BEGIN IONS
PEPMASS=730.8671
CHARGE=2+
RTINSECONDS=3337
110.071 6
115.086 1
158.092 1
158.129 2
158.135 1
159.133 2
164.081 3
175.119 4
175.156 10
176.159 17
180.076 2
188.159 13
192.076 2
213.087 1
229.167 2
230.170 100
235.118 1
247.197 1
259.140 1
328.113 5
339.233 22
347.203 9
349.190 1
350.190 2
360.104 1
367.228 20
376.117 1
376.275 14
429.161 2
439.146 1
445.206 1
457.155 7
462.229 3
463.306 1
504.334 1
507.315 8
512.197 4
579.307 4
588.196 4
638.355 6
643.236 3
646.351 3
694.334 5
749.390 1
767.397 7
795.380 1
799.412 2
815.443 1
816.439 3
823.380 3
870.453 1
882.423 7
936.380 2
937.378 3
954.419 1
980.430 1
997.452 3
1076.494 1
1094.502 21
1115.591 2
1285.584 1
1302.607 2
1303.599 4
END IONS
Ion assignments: [(376.275, "y1 +K[+229.1629]"), (507.315, "y2 +M"), (638.355, "y3 +M"), (767.397, "y4 +E"), (882.423, "y5 +D"), (997.452, "y6 +D"), (1094.502, "y7 +P"), (367.228, "b1 +[+229.1629]-H"), (579.307, "b3 +PD"), (694.334, "b4 +D"), (823.380, "b5 +E"), (954.419, "b6 +M"), (749.390, "y4-H2O"), (980.430, "y6-NH3"), (1076.494, "y7-H2O"), (339.233, "a1"), (795.380, "a5"), (328.113, "internal-PDD"), (360.104, "internal-DDE"), (376.117, "internal-DEM"), (457.155, "internal-PDDE"), (588.196, "internal-PDDEM"), (110.071, "immonium H"), (230.170, "whole tag")]
Rank 1: [+229.1629]-HPDDEMMK[+229.1629]
Estimated probability: 0.99
Chemical formula: C56[13C]8H103N13[15N]2O19S2; Mass error: -0.6 ppm; Source protein: Cartilage-associated protein (CRTAP, O75718); Position in protein: 175-182; Taxon: Homo sapiens; Precursor neutral mass: 1459.720 Da; Order taken from the database: none

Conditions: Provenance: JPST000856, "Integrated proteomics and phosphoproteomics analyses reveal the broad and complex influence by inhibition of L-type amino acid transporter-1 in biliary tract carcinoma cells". Organism(s): Homo sapiens. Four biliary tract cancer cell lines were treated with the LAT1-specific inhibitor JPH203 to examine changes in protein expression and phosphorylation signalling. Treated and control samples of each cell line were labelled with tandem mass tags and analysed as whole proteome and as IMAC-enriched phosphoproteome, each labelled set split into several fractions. Peptides were produced with trypsin as the protease. Spectra from Q Exactive.